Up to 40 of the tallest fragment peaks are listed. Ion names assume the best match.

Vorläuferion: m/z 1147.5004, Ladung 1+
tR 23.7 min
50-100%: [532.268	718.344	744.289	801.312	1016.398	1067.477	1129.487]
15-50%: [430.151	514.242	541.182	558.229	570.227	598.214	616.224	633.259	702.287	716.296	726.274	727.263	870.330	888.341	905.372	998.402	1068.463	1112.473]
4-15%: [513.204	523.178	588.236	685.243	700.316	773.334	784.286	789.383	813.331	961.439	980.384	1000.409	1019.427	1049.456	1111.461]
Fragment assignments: b5 at 430.151; y5 at 532.268; a6 at 588.236; b6-H2O at 598.214; b6 at 616.224; a7 at 716.296; y6 at 718.344; b7-H2O at 726.274; b7-NH3 at 727.263; b7 at 744.289; b8-NH3 at 784.286; y7 at 789.383; b8 at 801.312; b9-H2O at 870.330; b9 at 888.341; y9 at 961.439; b10 at 1016.398; precursor-H2O at 1129.487
Leading candidate: GEDGAWQGSQL
Assignment confidence: high
Molecular formula: C48H70N14O19
Calculated mass: 1146.4942 Da
Share of listed intensity explained: 63%
Cleavages seen: 8 of 10
Observed mass: 1146.493 Da
Stretches of unproven order: G1-E2, D3-G4

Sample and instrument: Taxonomy: Homo sapiens. Conditions of this sample: material: pleural effusion cells; clinical group: epithelioid malignant pleural mesothelioma; extract: HLA class I peptides (W6/32 immunoprecipitation). The analysis was done without digesting the sample with a protease. Which instrument? Bruker Daltonics timsTOF series.